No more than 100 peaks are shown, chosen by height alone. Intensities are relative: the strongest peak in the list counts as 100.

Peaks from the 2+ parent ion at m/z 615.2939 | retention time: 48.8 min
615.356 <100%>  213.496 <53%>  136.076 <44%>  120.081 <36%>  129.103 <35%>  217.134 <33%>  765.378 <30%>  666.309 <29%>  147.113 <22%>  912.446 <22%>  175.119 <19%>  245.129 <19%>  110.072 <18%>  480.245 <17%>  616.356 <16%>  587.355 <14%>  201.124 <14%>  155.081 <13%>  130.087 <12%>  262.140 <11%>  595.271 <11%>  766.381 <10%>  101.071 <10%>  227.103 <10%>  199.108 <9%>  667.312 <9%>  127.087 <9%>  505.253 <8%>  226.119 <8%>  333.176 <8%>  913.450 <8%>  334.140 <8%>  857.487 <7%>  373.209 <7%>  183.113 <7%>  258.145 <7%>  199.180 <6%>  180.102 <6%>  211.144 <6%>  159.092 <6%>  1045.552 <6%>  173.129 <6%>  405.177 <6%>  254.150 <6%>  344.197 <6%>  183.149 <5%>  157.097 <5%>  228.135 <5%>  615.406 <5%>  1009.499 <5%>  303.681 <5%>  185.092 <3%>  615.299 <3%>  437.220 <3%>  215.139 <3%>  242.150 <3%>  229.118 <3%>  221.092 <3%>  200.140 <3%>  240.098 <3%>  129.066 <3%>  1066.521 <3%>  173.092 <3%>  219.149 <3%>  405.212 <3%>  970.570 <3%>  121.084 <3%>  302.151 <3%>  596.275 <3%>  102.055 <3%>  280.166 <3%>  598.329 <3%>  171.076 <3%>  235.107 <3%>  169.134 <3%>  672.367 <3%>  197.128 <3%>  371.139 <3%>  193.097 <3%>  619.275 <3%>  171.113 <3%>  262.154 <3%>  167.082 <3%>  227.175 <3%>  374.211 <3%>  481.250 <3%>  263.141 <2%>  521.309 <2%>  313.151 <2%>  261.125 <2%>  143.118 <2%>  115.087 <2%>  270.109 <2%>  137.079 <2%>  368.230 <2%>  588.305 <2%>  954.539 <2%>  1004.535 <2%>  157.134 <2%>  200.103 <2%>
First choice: YGPFVADFADK
Estimated probability: 0.99
PTMs: none; Chemical formula: C59H80N12O17; Calculated monoisotopic mass: 1228.5764 Da; Precursor error: -2.6 ppm; Bonds covered: 10 of 10; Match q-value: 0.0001; Protein match: ATP synthase peripheral stalk subunit b, mitochondrial (ATP5PB, P24539); Taxon: Homo sapiens; Measured neutral mass: 1228.573 Da; Residues the ladder does not order: none
Assigned peaks:
120.081 → F immonium
121.084 → F immonium 13C
129.103 → y1-H2O
130.087 → y1-NH3
136.076 → Y immonium
137.079 → Y immonium 13C
147.113 → y1
193.097 → a2
221.092 → b2
262.140 → y2
263.141 → y2 13C
302.151 → int(GPF)
333.176 → y3
334.140 → int(ADF)
344.197 → int(PFV)
405.177 → int(ADFA)
480.245 → y4
481.250 → y4 13C
505.253 → y9²⁺
595.271 → y5
596.275 → y5 13C
615.299 → precursor²⁺
666.309 → y6
667.312 → y6 13C
765.378 → y7
766.381 → y7 13C
912.446 → y8
913.450 → y8 13C
1009.499 → y9
1066.521 → y10

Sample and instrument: Sample details: material: SDS-PAGE gel band of immunoprecipitate; treatment: immunoprecipitation with monoclonal antibody; extract: antibody pull-down, in-gel digest. Proteins were digested with trypsin. Ions fragmented via HCD.